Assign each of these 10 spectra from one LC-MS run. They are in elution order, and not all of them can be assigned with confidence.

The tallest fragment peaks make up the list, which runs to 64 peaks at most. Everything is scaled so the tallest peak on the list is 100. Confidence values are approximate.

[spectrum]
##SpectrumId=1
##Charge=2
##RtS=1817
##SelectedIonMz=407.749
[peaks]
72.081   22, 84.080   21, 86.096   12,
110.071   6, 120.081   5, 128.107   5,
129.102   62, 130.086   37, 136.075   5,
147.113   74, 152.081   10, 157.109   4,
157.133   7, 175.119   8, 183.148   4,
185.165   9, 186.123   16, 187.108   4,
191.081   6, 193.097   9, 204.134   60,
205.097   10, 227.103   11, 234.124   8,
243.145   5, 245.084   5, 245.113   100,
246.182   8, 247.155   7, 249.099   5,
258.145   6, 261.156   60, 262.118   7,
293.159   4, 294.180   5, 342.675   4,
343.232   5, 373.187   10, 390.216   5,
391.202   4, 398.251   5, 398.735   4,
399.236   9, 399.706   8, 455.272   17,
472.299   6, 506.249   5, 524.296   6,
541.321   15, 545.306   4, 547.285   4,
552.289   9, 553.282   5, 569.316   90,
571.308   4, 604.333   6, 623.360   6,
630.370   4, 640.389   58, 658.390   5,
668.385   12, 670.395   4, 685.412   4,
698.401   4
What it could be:
1) RIAGGNVK, 0.99
Explained intensity: 49%
Backbone bonds with an ion: 6 of 7
Observed mass: 813.483 Da
Residues the ladder does not order: A3-G4
Explained peaks: imm V at 72.081; imm K-17 at 84.080; imm L/I at 86.096; y1-18 at 129.102; y1-17 at 130.086; y1 at 147.113; y2 at 246.182; b4 at 398.251; precursor-17(2+) at 399.236; b5 at 455.272; a6 at 541.321; y6 at 545.306; b6-17 at 552.289; b6 at 569.316; a7 at 640.389; y7 at 658.390; b7 at 668.385

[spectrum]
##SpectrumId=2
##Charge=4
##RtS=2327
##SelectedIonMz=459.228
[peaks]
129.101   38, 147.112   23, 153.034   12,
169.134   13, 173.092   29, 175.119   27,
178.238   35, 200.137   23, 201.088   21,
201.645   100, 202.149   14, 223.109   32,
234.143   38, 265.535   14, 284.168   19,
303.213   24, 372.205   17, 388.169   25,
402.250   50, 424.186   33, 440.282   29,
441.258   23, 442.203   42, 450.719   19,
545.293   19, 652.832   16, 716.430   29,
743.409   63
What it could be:
1) SYHAASQM[+15.9949]AKPEDVKR, 0.90
Explained intensity: 39%
Backbone bonds with an ion: 7 of 15
Observed mass: 1832.883 Da
Residues the ladder does not order: S1-H3, S6-Q7, M8-K10, P11-D13
Explained peaks: y1 at 175.119; y3(2+) at 201.645; a2 at 223.109; y2 at 303.213; y6(2+) at 372.205; b3 at 388.169; y9(2+) at 545.293; y11(2+) at 652.832; y6 at 743.409

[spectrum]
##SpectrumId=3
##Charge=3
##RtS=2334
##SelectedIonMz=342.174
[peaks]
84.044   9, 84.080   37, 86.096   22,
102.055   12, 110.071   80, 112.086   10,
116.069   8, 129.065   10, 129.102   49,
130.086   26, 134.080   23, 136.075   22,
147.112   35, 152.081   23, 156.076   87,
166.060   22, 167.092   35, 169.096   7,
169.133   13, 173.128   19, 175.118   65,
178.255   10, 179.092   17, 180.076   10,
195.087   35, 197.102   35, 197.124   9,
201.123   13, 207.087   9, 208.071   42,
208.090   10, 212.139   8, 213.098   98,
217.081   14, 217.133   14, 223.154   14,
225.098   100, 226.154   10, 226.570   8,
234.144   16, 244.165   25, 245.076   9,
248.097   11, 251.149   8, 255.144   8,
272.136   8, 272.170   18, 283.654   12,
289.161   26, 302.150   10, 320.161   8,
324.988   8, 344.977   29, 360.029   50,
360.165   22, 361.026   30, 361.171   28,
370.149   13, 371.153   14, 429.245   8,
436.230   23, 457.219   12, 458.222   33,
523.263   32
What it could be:
1) TDELHANPK, 0.90
Explained intensity: 22%
Backbone bonds with an ion: 5 of 8
Observed mass: 1023.500 Da
Residues the ladder does not order: T1-D2, E3-L4, A6-N7
Explained peaks: imm E-18 at 84.044; imm K-17 at 84.080; imm L/I at 86.096; imm E at 102.055; imm H at 110.071; y1-18 at 129.102; y1-17 at 130.086; y1 at 147.112; b2 at 217.081; y2-18 at 226.154; y2 at 244.165; y5(2+) at 283.654; y4 at 429.245

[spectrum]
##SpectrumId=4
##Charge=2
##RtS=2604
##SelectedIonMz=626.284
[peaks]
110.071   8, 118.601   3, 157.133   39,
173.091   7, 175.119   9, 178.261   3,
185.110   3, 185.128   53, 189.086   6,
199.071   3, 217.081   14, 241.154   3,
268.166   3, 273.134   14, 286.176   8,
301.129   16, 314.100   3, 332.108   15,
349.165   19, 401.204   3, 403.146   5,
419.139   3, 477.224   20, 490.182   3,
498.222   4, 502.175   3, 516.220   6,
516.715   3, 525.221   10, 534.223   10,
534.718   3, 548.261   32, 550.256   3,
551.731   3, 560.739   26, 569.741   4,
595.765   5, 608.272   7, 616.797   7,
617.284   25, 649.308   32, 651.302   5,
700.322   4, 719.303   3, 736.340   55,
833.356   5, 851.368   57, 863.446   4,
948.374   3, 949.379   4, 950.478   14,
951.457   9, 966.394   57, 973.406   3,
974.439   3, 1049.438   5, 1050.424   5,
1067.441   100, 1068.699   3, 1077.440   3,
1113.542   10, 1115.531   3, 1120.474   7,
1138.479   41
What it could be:
1) IATDDSTAQC[+71.0371]R, 0.90
Observed mass: 1250.553 Da
Explained peaks: a2 at 157.133; AT internal at 173.091; y1 at 175.119; b2 at 185.128; ST internal at 189.086; TD-18 internal at 199.071; TD internal at 217.081; b3-18 at 268.166; b3 at 286.176; TDD-18 internal at 314.100; TDD internal at 332.108; y2 at 349.165; b4 at 401.204; ATDD internal at 403.146; TDDS internal at 419.139; y3 at 477.224; b5-18 at 498.222; y9-18(2+) at 525.221; y9(2+) at 534.223; y4 at 548.261; y10-18(2+) at 560.739; y10(2+) at 569.741; precursor-18(2+) at 617.284; y5 at 649.308; y6 at 736.340; y7-18 at 833.356; y7 at 851.368; y8-18 at 948.374; y8 at 966.394; y9-18 at 1049.438; y9-17 at 1050.424; y9 at 1067.441; y10-18 at 1120.474; y10 at 1138.479

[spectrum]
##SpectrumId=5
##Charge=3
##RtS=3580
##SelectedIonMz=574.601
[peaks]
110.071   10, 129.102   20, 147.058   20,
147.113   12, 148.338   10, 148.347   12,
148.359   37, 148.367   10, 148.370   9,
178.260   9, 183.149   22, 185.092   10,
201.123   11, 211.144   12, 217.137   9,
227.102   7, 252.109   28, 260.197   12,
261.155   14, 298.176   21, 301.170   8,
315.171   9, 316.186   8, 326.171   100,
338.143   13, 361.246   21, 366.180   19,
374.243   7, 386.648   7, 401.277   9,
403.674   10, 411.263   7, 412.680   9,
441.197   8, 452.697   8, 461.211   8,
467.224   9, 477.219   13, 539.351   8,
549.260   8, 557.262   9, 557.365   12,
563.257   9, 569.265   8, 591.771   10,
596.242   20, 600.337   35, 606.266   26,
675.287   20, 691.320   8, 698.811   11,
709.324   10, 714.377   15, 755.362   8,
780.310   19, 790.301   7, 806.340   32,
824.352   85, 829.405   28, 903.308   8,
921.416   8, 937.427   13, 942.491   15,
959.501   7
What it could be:
1) HNPQEC[+71.0371]LDNPELNK, 0.90
Observed mass: 1720.781 Da
Explained peaks: imm H at 110.071; y1-18 at 129.102; y1 at 147.113; b2 at 252.109; y2 at 261.155; y3 at 374.243; b4 at 477.219; y5 at 600.337; b5 at 606.266; y6 at 714.377; b6 at 780.310; y7 at 829.405; y8 at 942.491

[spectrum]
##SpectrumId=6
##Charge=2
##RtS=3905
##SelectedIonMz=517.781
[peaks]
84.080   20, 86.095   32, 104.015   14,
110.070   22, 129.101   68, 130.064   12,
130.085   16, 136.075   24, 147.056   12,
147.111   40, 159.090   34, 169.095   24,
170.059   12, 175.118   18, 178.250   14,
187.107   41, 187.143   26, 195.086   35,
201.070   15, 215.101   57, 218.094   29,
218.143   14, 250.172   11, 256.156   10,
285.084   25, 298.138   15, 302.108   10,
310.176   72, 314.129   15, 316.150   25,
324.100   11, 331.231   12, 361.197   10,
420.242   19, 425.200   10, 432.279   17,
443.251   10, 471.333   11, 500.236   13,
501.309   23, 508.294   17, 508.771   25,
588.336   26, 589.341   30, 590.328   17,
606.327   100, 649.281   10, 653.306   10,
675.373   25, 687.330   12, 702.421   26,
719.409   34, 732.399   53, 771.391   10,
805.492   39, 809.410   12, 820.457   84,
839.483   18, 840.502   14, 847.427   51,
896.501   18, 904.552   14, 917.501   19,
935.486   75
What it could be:
1) VDTIC[+71.0371]TIAK, 0.90
Observed mass: 1033.547 Da
Explained peaks: imm K-17 at 84.080; imm L/I at 86.095; y1-18 at 129.101; y1-17 at 130.085; y1 at 147.111; a2 at 187.107; b2 at 215.101; b3-18 at 298.138; b3 at 316.150; y3 at 331.231; y4 at 432.279; precursor-18(2+) at 508.771; y5 at 606.327; y6 at 719.409; y7 at 820.457; y8 at 935.486

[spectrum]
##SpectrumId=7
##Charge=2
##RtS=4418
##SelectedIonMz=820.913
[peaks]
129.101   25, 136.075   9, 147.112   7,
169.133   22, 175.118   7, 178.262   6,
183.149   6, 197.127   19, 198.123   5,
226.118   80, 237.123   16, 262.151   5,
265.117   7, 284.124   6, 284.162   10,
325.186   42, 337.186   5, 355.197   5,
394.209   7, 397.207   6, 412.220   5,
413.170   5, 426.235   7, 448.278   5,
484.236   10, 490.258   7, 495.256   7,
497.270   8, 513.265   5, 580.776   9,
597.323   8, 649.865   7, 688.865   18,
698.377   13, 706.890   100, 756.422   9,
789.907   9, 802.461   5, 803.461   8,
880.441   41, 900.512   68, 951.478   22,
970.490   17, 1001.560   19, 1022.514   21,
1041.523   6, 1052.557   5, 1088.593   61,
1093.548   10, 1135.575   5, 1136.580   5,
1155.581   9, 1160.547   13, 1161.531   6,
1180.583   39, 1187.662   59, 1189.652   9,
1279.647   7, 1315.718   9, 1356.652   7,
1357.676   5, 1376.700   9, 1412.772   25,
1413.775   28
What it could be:
1) TYPVSAAAPADISYSK, 0.99
Explained intensity: 26%
Backbone bonds with an ion: 11 of 15
Observed mass: 1639.811 Da
Residues the ladder does not order: T1-Y2, P9-D11, Y14-S15
Explained peaks: y1-18 at 129.101; imm Y at 136.075; y1 at 147.112; a2 at 237.123; b2 at 265.117; PAD internal at 284.124; PVS internal at 284.162; PVSA internal at 355.197; y3 at 397.207; PVSAA internal at 426.235; y4 at 484.236; PVSAAA internal at 497.270; y5 at 597.323; y8 at 880.441; y9 at 951.478; y10 at 1022.514; y11 at 1093.548; y12 at 1180.583; y13 at 1279.647; y14 at 1376.700
Probably co-isolated: KVPQVSTPTLVEVSR [z=2] - y1 at 175.118; y2 at 262.151; y4 at 490.258; y7 at 803.461; y8 at 900.512; y9 at 1001.560; y10 at 1088.593; y11 at 1187.662; y12 at 1315.718; y13 at 1412.772

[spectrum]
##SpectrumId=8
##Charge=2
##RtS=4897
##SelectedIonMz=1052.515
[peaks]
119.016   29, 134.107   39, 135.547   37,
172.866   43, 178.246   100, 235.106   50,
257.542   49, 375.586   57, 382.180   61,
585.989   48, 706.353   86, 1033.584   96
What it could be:
1) SFFLSSDVAHAVHPNYANK, 0.60
2) other, 0.40
Observed mass: 2103.015 Da
Explained peaks: b2 at 235.106; b3 at 382.180; y6 at 706.353

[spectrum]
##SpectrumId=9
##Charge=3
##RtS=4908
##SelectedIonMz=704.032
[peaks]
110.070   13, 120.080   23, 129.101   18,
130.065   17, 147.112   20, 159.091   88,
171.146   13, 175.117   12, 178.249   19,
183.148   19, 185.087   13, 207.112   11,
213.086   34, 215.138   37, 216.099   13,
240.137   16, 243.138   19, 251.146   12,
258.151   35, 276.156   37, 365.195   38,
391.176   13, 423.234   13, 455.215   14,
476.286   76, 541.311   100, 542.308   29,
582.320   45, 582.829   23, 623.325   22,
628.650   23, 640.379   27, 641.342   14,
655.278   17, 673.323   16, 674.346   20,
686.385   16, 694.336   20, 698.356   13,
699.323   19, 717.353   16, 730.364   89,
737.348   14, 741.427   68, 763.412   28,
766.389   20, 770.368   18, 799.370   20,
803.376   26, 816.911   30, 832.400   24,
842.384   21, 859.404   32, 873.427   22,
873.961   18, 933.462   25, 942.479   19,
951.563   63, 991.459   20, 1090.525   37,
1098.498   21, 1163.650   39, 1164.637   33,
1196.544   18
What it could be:
1) INHLGLDVFNKEPEIDEK, 0.90
Explained intensity: 25%
Backbone bonds with an ion: 7 of 17
Observed mass: 2109.074 Da
Residues the ladder does not order: I1-H3, G5-D7, V8-K11, P13-D16
Explained peaks: imm H at 110.070; imm F at 120.080; y1-18 at 129.101; y1 at 147.112; y2 at 276.156; b3 at 365.195; b8-17(2+) at 423.234; PEID internal at 455.215; y11(2+) at 674.346; precursor-17(3+) at 698.356; y6 at 730.364; b7 at 763.412; y14(2+) at 816.911; y7-17 at 842.384; y7 at 859.404; y16-17(2+) at 933.462

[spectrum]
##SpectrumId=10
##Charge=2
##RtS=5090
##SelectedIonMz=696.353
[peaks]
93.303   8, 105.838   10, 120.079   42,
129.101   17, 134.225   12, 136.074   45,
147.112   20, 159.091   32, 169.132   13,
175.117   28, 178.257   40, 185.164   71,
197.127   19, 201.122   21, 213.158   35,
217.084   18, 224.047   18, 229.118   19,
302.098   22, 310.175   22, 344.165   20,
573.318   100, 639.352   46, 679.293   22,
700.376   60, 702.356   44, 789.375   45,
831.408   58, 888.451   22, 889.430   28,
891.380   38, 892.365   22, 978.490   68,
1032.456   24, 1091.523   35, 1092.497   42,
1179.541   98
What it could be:
1) VLSNFEEPGLMR, 0.99
Explained intensity: 47%
Backbone bonds with an ion: 7 of 11
Observed mass: 1390.691 Da
Residues the ladder does not order: V1-L2, P8-M11
Explained peaks: imm F at 120.079; y1 at 175.117; a2 at 185.164; LS internal at 201.122; b2 at 213.158; y5 at 573.318; y6 at 702.356; y7 at 831.408; y8 at 978.490; y9 at 1092.497; y10 at 1179.541

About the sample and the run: The proteins had been digested by trypsin. Spectra were acquired by HCD fragmentation.